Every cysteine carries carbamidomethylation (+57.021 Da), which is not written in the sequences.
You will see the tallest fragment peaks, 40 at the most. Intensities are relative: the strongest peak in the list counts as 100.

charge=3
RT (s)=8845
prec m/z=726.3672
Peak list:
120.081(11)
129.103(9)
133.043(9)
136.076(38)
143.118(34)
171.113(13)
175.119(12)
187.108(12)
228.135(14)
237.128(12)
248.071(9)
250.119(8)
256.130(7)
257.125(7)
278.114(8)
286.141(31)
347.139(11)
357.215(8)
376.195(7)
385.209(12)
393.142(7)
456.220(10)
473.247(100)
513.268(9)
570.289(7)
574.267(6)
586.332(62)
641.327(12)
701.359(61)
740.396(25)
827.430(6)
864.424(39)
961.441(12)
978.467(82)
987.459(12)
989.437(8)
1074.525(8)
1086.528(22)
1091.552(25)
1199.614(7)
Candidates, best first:
- GIDVQQVSCVINYDLPSNR [0.99]
PTMs: only the fixed ones
Calculated monoisotopic mass: 2176.0583 Da
Cleavages seen: 16 of 18
Protein: Eukaryotic initiation factor 4A (692781, Q1HPW2)
Organism: Bombyx mori
Precursor neutral mass: 2176.080 Da
Fragment ions: y1 = 175.12; y3 = 376.20; y4 = 473.25; y4^2 = 237.13; y5 = 586.33; y6 = 701.36; y7 = 864.42; y8 = 978.47; y9 = 1091.55; b2 = 171.11; b3 = 286.14; b4 = 385.21; b5 = 513.27; b6 = 641.33; b7 = 740.40; b8 = 827.43; b9 = 987.46; b10 = 1086.53; b11 = 1199.61; y4-NH3 = 456.22; y8-NH3 = 961.44; y9-NH3 = 1074.53; a2 = 143.12; a4 = 357.22; int VS = 187.11; int VQ = 228.14; int SC = 248.07; int NY-CO = 250.12; int QQ = 257.13; int NY = 278.11; int VSC = 347.14; int NYD = 393.14; imm C(cam) = 133.04; imm Y = 136.08

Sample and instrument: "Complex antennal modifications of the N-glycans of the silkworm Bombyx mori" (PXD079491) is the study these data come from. Organism: Bombyx mori. The study characterises the N-glycome and N-glycoproteome of the silkworm Bombyx mori larvae and pupae, including virus-susceptible and virus-resistant strains, and finds glucuronylated and phosphorylcholine-modified glycans. The deposited run is a HILIC-enriched tryptic glycopeptide sample used to identify which proteins carry these glycans. Sample details: extract: HILIC glycopeptide enrichment, trypsin in-solution digest. Proteins were cut into peptides with trypsin. For these measurements the instrument was Q Exactive HF and fragmentation was done by HCD.